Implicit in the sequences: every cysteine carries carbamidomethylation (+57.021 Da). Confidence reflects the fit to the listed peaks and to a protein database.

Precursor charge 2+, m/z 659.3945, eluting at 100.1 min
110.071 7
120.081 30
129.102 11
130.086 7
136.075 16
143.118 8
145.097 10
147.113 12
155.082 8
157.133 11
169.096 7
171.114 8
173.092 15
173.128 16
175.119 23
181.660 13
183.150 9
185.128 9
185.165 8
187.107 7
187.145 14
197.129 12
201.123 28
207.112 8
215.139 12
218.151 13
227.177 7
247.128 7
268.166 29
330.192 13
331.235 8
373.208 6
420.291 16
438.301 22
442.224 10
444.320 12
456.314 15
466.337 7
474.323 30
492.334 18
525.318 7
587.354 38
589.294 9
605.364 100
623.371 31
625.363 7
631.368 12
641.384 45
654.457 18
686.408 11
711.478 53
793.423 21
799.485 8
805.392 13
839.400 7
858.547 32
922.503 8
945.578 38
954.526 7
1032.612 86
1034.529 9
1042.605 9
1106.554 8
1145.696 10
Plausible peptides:
1. ATISSFGPILLAK (almost certain, 99%)
PTMs: none | Theoretical neutral mass: 1316.7704 Da | Matched intensity: 39% | Cleavages seen: 10 of 12 | Species: Mycobacterium tuberculosis | Precursor neutral mass: 1316.774 Da
Peaks accounted for:
* 120.081 = imm F
* 129.102 = y(1)-H2O
* 130.086 = y(1)-NH3
* 145.097 = a(2)
* 147.113 = y(1)
* 155.082 = b(2)-H2O
* 173.092 = b(2)
* 201.123 = y(2)-NH3
* 218.151 = y(2)
* 268.166 = b(3)-H2O
* 331.235 = y(3)
* 373.208 = b(4)
* 444.320 = y(4)
* 589.294 = b(6)-H2O
* 654.457 = y(6)
* 711.478 = y(7)
* 858.547 = y(8)
* 945.578 = y(9)
* 1032.612 = y(10)
* 1145.696 = y(11)

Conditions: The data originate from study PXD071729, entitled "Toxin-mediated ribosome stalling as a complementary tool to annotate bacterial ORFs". The sample is from Mycobacterium tuberculosis H37Rv. Enzyme used for proteolysis: trypsin. What were the spectra measured on? Orbitrap Eclipse.